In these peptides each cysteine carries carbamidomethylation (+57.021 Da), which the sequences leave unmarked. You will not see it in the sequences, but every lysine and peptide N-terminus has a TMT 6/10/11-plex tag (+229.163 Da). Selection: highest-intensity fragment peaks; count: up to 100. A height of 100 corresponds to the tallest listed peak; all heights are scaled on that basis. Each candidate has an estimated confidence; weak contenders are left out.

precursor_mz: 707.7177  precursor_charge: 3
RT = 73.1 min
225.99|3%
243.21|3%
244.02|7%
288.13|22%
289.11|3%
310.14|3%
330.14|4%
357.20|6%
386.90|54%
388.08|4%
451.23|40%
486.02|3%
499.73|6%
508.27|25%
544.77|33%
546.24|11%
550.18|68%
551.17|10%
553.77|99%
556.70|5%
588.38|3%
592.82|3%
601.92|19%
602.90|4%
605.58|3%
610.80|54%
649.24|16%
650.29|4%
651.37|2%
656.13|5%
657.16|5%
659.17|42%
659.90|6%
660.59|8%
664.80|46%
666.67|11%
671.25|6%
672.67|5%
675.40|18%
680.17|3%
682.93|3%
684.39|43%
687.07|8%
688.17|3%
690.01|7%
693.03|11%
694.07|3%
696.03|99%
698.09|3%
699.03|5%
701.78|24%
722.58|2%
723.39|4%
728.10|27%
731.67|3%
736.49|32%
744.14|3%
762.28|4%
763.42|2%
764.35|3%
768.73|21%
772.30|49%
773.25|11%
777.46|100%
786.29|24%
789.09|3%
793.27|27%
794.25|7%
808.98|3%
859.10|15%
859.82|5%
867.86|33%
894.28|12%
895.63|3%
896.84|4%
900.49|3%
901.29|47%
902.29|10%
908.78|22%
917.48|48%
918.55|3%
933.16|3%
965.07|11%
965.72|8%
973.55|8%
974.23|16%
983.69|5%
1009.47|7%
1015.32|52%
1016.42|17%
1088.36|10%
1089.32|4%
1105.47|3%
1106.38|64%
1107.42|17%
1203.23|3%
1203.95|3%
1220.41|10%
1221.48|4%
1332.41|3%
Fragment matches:
y2+	288.13
y3+ or b6++	386.90
b7++	451.23
b8++	508.27
b4+	546.24
y4+	550.18
y4+ iso1	551.17
y10++	553.77
b9++	556.70
y11++	610.80
y5+	649.24
y5+ iso1	650.29
b5+	659.17
b11++	664.80
y12-NH3++ or y12-H2O++	666.67
y12++	675.40
b12-H2O++	684.39
b12++	693.03
precursor-H2O+++	701.78
y13++	731.67
b13++ or y6+	736.49
b6+	772.30
b6+ iso1	773.25
b14-H2O++	777.46
b14++	786.29
y7+	793.27
y7+ iso1	794.25
b15++ or y16++	867.86
y8+	894.28
b7+	901.29
b7+ iso1	902.29
b16++	917.48
b17-H2O++	965.07
b17++	974.23
y9+	1009.47
b8+	1015.32
b8+ iso1	1016.42
y10-H2O+	1088.36
y10-H2O+ iso1	1089.32
y10+	1106.38
y10+ iso1	1107.42
y11+	1220.41
y11+ iso1	1221.48
Peptide call: GTSALLENPDTGSVYVLR (almost certain)
Calculated mass: 2120.1316 Da
Mass error: -0.2 ppm
Share of listed intensity explained: 73%
Cleavages seen: 13 of 17
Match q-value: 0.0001
Protein match: Tripartite motif-containing protein 46 (Trim46, Q7TNM2)
Species: Mus musculus
Neutral mass: 2120.131 Da

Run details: The sample was prepared from Mus musculus. Digestion protease: trypsin. Frag. method: CID. Fragments were measured at unit resolution, so match them within 0.5 m/z.